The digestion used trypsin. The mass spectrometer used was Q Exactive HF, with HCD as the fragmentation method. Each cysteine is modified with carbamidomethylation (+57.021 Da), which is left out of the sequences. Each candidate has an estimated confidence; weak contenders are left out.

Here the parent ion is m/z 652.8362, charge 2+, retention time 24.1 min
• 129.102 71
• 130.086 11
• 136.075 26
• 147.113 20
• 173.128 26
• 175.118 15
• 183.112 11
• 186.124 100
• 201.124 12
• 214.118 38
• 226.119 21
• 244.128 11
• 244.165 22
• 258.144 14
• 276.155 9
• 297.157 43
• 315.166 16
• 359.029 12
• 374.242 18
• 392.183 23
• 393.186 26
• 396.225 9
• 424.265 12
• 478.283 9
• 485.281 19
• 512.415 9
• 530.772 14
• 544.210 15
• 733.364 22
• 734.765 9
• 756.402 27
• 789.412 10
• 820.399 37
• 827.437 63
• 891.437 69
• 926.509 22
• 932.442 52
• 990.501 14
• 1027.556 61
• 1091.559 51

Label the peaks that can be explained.
175.12 -> y1; 733.36 -> y7; 891.44 -> y9; 990.50 -> y10; 1091.56 -> y11; 214.12 -> b2; 315.17 -> b3; 485.28 -> b5; 820.40 -> b8; 756.40 -> y8-CH4SO; 827.44 -> y9-CH4SO; 926.51 -> y10-CH4SO; 1027.56 -> y11-CH4SO; 297.16 -> b3-H2O; 396.23 -> b4-H2O; 186.12 -> a2; 173.13 -> internal VT-CO; 183.11 -> internal VT-H2O; 201.12 -> internal VT; 258.14 -> internal VAS

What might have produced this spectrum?
NVTVASTM[+15.9949]GPGVR
Est. probability: 99%